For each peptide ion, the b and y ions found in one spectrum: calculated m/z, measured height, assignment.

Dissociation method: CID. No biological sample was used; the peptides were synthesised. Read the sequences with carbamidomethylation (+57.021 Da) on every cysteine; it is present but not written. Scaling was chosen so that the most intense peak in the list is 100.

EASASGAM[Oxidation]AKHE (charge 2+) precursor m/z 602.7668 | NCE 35
201.0870 3 = b2
285.1194 43 = y2
288.1190 12 = b3
359.1561 21 = b4
380.1763 3 = y7(2+)
413.2143 11 = y3
423.6924 20 = y8(2+)
446.1881 15 = b5
459.2109 23 = y9(2+)
484.2514 19 = y4
503.2096 56 = b6
529.2402 64 = b11(2+)
538.2455 82 = y11(2+)
574.2467 20 = b7
631.2868 20 = y5
702.3239 20 = y6
721.2821 12 = b8
759.3454 66 = y7
792.3193 14 = b9
846.3774 100 = y8
917.4146 25 = y9
920.4142 3 = b10
1004.4466 9 = y10

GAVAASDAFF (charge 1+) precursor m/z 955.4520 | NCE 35
370.2085 1 = b5
572.2675 4 = b7
586.2507 2 = y5
643.3046 23 = b8
657.2878 3 = y6
728.3250 6 = y7
790.3730 100 = b9
827.3934 3 = y8

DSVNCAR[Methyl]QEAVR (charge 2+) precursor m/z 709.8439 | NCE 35
274.1874 2 = y2
345.2245 12 = y3
416.1776 1 = b4
422.2434 2 = y7(2+)
474.2671 4 = y4
502.2587 3 = y8(2+)
559.2802 1 = y9(2+)
573.2538 1 = b10(2+)
602.3256 8 = y5
608.8144 4 = y10(2+)
647.2454 2 = b6
652.3304 100 = y11(2+)
817.3621 2 = b7
945.4207 2 = b8
1074.4633 14 = b9
1145.5004 4 = b10
1216.6215 3 = y10
1244.5688 11 = b11

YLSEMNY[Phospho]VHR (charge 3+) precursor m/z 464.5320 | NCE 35
277.1547 11 = b2
450.1833 4 = y6(2+)
514.7046 2 = y7(2+)
558.2206 100 = y8(2+)
614.7626 7 = y9(2+)

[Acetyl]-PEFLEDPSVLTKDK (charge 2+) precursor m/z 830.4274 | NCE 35
262.1397 1 = y2
269.1132 17 = b2
390.2347 4 = y3
416.1816 37 = b3
491.2824 4 = y4
501.7769 2 = y9(2+)
529.2657 25 = b4
604.3665 8 = y5
622.8403 3 = y11(2+)
658.3083 10 = b5
696.3745 28 = y12(2+)
699.8612 4 = b12(2+)
703.4349 4 = y6
757.3747 1 = b13(2+)
760.8958 2 = y13(2+)
773.3352 7 = b6
790.4669 7 = y7
870.3880 4 = b7
887.5197 100 = y8
957.4200 1 = b8
1002.5466 28 = y9
1056.4884 2 = b9
1131.5892 30 = y10
1244.6732 14 = y11
1391.7417 4 = y12
1398.7151 4 = b12
1513.7421 4 = b13